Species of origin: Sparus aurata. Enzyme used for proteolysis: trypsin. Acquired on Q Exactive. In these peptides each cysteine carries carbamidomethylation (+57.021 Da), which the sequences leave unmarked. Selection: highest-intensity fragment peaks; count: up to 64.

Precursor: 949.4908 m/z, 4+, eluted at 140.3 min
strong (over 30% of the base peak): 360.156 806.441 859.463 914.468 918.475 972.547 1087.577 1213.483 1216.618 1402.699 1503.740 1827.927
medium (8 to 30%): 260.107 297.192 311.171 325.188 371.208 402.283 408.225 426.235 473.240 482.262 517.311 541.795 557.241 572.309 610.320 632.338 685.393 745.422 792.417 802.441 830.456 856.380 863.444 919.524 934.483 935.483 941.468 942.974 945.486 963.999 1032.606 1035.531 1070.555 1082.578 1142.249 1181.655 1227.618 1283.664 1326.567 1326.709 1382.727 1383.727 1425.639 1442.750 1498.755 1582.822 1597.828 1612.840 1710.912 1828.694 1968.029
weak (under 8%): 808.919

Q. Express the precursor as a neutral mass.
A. Neutral mass: 3793.934 Da; formula: (m/z − 1.00728) × 4.

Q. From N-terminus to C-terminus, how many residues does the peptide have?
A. 34 residues long.

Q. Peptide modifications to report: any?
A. No modifications to list.

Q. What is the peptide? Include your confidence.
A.
1. WALSQSNPSALRETVVEVPNITWEDIGGLDDVKR (firm, 99%)

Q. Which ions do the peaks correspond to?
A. 859.463 is y8 | 1402.699 is y12 | 1503.740 is y13 | 1087.577 is y10 | 972.547 is y9 | 1827.927 is y16 | 1216.618 is y11 | 914.468 is y16(2+) | 325.188 is int PNI | 802.441 is y7 | 371.208 is b3 | 426.235 is int PNIT | 402.283 is y3 | 517.311 is y4 | 632.338 is y5 | 311.171 is int VPN | 963.999 is y17(2+) | 1070.555 is y29(3+) | 1142.249 is y31(3+) | 1968.029 is b18 | 745.422 is y6 | 808.919 is y14(2+)

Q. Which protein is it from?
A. Transitional endoplasmic reticulum ATPase (VCP, A0A671VWG5), residues 454 to 487.

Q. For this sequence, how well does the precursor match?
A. The deviation from the calculated m/z of 949.4892 is +1.7 ppm.